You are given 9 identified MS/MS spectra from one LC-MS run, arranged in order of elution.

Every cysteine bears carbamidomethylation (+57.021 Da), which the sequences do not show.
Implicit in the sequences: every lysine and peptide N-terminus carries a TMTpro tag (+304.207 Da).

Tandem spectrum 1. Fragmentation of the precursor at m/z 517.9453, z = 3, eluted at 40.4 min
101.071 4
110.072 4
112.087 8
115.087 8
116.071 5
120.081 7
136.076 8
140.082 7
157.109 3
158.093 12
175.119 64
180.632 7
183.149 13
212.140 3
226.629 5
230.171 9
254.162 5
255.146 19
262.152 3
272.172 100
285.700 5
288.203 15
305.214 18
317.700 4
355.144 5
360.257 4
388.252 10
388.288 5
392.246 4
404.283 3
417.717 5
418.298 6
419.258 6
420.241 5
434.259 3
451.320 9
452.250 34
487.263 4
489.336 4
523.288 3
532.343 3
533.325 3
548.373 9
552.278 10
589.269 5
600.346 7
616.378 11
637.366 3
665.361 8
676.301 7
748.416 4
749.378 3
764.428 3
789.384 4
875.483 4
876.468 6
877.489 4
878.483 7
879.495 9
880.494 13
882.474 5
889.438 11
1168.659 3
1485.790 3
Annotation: 175.119 y1 +R | 272.172 y2 +P | 487.263 y4 +TN | 600.346 y5 +L | 889.438 y8 +SSD | 452.250 b1 +M(ox) | 157.109 y1-H2O | 158.093 y1-NH3 | 254.162 y2-H2O | 255.146 y2-NH3 | 112.087 imm R-NH3 | 305.214 cleaved tag
Candidate: M(ox)PISSDLTNPR selected as M+1 - 99%
Mods: oxidation on M1; Backbone bonds with an ion: 6 of 10; Observed mass: 1550.814 Da (M+1 peak)

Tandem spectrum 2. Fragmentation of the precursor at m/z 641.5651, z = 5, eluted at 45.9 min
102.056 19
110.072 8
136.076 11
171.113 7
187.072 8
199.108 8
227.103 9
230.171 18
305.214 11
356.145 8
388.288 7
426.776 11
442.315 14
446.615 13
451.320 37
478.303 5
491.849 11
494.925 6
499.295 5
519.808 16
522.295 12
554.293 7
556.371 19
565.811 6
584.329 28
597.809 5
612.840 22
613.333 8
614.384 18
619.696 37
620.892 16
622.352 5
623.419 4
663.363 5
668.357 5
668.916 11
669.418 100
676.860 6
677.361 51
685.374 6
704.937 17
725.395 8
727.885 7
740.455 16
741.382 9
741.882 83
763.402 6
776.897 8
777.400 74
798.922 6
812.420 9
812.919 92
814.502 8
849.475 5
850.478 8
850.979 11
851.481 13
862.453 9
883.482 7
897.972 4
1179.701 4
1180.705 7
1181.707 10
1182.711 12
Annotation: 451.320 y1 +K | 442.315 y2²⁺ +K | 491.849 y3²⁺ +V | 556.371 y4²⁺ +E | 620.892 y5²⁺ +E | 669.418 y6²⁺ +P | 446.615 y6³⁺ | 704.937 y7²⁺ +A | 740.455 y8²⁺ +A | 426.776 b2²⁺ +KD | 519.808 b4²⁺ +GE | 584.329 b5²⁺ +E | 612.840 b6²⁺ +G | 677.361 b7²⁺ +E | 741.882 b8²⁺ +E | 777.400 b9²⁺ +A | 812.919 b10²⁺ +A | 862.453 b11²⁺ +V | 897.972 b12²⁺ +A | 668.357 b7-H2O²⁺ | 171.113 AV internal | 187.072 GE internal | 199.108 PE-CO internal | 227.103 PE internal | 356.145 PEE internal | 102.056 imm E | 305.214 cleaved tag
Candidate: KDGEEGEEAAVAAPEEVKK selected as M+1 - 99%
Mods: only the fixed ones; Backbone bonds with an ion: 16 of 18; Observed mass: 3202.789 Da (M+1 peak)

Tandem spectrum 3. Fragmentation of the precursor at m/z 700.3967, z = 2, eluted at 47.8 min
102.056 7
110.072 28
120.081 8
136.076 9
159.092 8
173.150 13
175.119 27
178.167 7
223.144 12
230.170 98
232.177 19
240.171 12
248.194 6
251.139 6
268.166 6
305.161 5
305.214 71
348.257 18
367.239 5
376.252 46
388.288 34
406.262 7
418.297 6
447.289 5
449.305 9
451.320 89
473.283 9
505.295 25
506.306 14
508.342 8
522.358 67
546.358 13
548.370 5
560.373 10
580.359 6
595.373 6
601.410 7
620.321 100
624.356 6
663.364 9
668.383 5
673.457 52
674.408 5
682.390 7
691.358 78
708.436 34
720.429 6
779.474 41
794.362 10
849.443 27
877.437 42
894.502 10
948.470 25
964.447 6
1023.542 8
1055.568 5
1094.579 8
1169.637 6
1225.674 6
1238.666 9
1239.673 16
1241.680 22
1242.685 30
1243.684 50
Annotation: 451.320 y1 +K | 522.358 y2 +A | 708.436 y3 +W | 779.474 y4 +A | 894.502 y5 +D | 1023.542 y6 +E | 376.252 b1 +A | 505.295 b2 +E | 620.321 b3 +D | 691.358 b4 +A | 877.437 b5 +W | 948.470 b6 +A | 348.257 a1 | 663.364 a4 | 849.443 a5 | 102.056 imm E | 159.092 imm W | 305.214 cleaved tag
Candidate: AEDAWAK selected as M+1 - 99%
Mods: only the fixed ones; Backbone bonds with an ion: 6 of 6; Observed mass: 1398.779 Da (M+1 peak)

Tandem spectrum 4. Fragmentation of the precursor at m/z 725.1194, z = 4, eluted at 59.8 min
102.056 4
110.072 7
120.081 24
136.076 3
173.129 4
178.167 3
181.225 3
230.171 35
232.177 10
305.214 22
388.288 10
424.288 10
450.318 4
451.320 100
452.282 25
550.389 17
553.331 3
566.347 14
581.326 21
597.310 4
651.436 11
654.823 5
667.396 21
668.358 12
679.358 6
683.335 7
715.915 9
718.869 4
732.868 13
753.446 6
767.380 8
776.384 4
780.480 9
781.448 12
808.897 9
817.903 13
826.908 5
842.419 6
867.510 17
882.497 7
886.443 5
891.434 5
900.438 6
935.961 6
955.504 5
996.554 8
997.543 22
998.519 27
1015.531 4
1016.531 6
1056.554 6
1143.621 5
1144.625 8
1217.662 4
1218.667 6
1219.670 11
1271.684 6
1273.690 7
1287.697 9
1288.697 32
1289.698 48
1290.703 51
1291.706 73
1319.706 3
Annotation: 451.320 y1 +K | 550.389 y2 +V | 651.436 y3 +T | 780.480 y4 +E | 867.510 y5 +S | 679.358 b4 | 842.419 b5 +Y | 955.504 b6 +L | 1056.554 b7 +T | 597.310 b8²⁺ +H | 654.823 b9²⁺ +N(deam) | 683.335 b10²⁺ +G | 732.868 b11²⁺ +V | 776.384 b12²⁺ +S | 826.908 b13²⁺ +T | 900.438 b14²⁺ +F | 935.961 b15²⁺ +A | 767.380 b12-H2O²⁺ | 817.903 b13-H2O²⁺ | 891.434 b14-H2O²⁺ | 102.056 imm E | 110.072 imm H | 120.081 imm F | 136.076 imm Y | 305.214 cleaved tag
Candidate: TSGEYLTHN(deam)GVSTFACSETVK - 98%
Mods: deamidation on N9; Error: +2.6 ppm; Backbone bonds with an ion: 17 of 20; Observed mass: 2896.448 Da

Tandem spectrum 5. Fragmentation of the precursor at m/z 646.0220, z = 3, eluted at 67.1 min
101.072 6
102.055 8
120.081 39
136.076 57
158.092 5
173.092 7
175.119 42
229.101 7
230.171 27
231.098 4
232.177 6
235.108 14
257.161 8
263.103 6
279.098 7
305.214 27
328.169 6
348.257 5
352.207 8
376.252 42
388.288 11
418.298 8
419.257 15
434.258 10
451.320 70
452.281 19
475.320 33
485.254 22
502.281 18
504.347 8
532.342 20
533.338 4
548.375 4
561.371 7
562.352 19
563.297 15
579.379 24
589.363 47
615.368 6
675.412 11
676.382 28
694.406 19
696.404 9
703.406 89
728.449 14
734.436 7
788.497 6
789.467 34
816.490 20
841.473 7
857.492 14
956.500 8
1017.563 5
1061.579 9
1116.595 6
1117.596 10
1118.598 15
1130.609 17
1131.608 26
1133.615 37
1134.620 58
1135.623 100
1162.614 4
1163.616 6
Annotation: 451.320 y1 +K | 579.379 y2 +Q | 694.406 y3 +D | 841.473 y4 +F | 956.500 y5 +D | 376.252 b1 +A | 475.320 b2 +V | 589.363 b3 +N | 703.406 b4 +N | 816.490 b5 +L | 562.352 y2-NH3 | 348.257 a1 | 561.371 a3 | 675.412 a4 | 788.497 a5 | 235.108 DF-CO internal | 263.103 DF internal | 279.098 YD internal | 101.072 imm Q | 120.081 imm F | 136.076 imm Y | 305.214 cleaved tag
Candidate: AVNNLYDFDQK selected as M+1 - 99%
Mods: only the fixed ones; Backbone bonds with an ion: 10 of 10; Observed mass: 1935.044 Da (M+1 peak)

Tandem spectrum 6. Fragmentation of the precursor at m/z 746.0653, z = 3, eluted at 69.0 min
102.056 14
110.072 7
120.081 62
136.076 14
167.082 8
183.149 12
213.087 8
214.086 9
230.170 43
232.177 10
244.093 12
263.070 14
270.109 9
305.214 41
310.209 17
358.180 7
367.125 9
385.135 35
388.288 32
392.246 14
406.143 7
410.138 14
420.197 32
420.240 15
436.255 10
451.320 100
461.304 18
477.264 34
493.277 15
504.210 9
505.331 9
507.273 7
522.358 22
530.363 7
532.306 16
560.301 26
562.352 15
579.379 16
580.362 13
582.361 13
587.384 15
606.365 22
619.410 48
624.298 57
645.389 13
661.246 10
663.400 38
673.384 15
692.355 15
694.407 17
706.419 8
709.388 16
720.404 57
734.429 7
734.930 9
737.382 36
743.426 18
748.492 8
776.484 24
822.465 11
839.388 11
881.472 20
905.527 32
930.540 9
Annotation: 451.320 y1 +K | 579.379 y2 +Q | 694.407 y3 +D | 822.465 y4 +Q | 392.246 b1 +S | 505.331 b2 +L | 663.400 b4 +TG | 776.484 b5 +I | 905.527 b6 +E | 562.352 y2-NH3 | 645.389 b4-H2O | 748.492 a5 | 410.138 FM(ox)D internal | 102.056 imm E | 120.081 imm F | 305.214 cleaved tag
Candidate: SLTGIEFM(ox)DVQDQK selected as M+1 - 99%
Mods: oxidation on M8; Backbone bonds with an ion: 9 of 13; Observed mass: 2235.174 Da (M+1 peak)

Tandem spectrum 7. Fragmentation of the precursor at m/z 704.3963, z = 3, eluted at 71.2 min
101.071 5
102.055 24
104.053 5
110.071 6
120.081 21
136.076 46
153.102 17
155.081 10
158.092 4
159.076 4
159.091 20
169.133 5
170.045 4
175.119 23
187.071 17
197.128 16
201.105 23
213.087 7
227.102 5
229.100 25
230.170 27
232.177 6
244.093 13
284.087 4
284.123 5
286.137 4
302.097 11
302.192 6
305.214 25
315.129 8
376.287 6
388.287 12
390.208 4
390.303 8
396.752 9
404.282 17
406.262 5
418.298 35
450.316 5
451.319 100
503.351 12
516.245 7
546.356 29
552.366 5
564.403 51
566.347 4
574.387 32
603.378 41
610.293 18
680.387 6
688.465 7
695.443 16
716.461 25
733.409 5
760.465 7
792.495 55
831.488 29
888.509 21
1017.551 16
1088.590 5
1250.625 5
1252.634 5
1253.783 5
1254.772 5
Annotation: 451.319 y1 +K | 564.403 y2 +I | 695.443 y3 +M | 792.495 y4 +P | 396.752 y4²⁺ | 418.298 b1 +L | 546.356 b2 +Q | 603.378 b3 +G | 716.461 b4 +L | 831.488 b5 +D | 888.509 b6 +G | 1017.551 b7 +E | 1088.590 b8 +A | 390.303 a1 | 688.465 a4 | 159.076 GE-CO internal | 187.071 GE internal | 201.105 PM-CO internal | 227.102 EP internal | 229.100 PM internal | 284.087 DGE-H2O internal | 286.137 GLD internal | 302.097 DGE internal | 101.071 imm Q | 102.055 imm E | 104.053 imm M | 305.214 cleaved tag
Candidate: LQGLDGEATEPMIK selected as M+1 - 99%
Mods: only the fixed ones; Backbone bonds with an ion: 12 of 13; Observed mass: 2110.167 Da (M+1 peak)

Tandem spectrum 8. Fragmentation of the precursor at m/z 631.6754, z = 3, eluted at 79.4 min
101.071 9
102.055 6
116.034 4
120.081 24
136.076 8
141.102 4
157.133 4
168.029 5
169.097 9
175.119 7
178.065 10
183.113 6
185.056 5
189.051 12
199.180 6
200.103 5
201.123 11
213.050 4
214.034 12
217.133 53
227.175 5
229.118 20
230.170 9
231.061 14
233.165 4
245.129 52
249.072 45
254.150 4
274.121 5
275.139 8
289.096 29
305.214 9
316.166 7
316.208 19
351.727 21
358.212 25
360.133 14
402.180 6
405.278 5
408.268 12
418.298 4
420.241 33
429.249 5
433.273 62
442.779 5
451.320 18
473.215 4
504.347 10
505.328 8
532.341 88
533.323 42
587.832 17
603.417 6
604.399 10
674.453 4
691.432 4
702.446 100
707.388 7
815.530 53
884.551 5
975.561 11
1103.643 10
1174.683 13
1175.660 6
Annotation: 249.072 y2 +DD | 433.273 b1 +Q | 532.341 b2 +V | 702.446 b4 +VA | 815.530 b5 +L | 975.561 b6 +C | 116.034 y1-H2O | 231.061 y2-H2O | 405.278 a1 | 504.347 a2 | 603.417 a3 | 674.453 a4 | 141.102 AP-CO internal | 169.097 AP internal | 199.180 LL-CO internal | 200.103 QA internal | 201.123 LD-CO internal | 217.133 PF-CO internal | 227.175 LL internal | 229.118 LD internal | 245.129 PF internal | 274.121 LC internal | 289.096 CQ internal | 316.166 APF internal | 358.212 PFL internal | 360.133 CQA internal | 402.180 LCQ internal | 429.249 APFL internal | 473.215 ALCQ internal | 101.071 imm Q | 120.081 imm F | 305.214 cleaved tag
Candidate: QVVALCQAPFLLDD - 90%
Mods: only the fixed ones; Error: +0.3 ppm; Backbone bonds with an ion: 6 of 13; Observed mass: 1892.004 Da; Termini: one end was not made by the enzyme

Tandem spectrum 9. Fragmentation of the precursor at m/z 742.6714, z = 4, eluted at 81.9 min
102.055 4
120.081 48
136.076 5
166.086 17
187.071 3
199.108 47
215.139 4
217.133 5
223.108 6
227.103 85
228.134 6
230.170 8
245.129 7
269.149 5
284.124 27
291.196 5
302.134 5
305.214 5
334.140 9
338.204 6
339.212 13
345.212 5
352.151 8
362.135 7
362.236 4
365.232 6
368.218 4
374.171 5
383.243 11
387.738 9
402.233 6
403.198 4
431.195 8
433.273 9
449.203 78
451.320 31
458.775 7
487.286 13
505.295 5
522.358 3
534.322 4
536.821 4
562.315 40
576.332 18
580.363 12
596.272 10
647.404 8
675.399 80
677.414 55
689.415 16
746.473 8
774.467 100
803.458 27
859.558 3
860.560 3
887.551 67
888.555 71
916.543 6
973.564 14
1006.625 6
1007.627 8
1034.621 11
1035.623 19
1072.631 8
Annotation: 451.320 y1 +K | 580.363 y2 +E | 677.414 y3 +P | 339.212 y3²⁺ | 505.295 b2 +EA | 576.332 b3 +A | 689.415 b4 +L | 803.458 b5 +N | 916.543 b6 +L | 973.564 b7 +G | 1072.631 b8 +V | 487.286 b2-H2O | 284.124 TAE-H2O internal | 302.134 TAE internal | 102.055 imm E | 120.081 imm F | 305.214 cleaved tag
Candidate: EAALNLGVLTAEEFDTLVVPEK selected as M+1 - 90%
Mods: only the fixed ones; Backbone bonds with an ion: 10 of 21; Observed mass: 2966.656 Da (M+1 peak)

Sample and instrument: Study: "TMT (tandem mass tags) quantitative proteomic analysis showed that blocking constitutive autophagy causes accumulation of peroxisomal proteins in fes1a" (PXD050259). The material is from Arabidopsis thaliana. Experimental condition: material: seedlings; medium: MS solid medium. Enzyme used for proteolysis: trypsin. Precursors were fragmented using HCD; instrument: Q Exactive HF.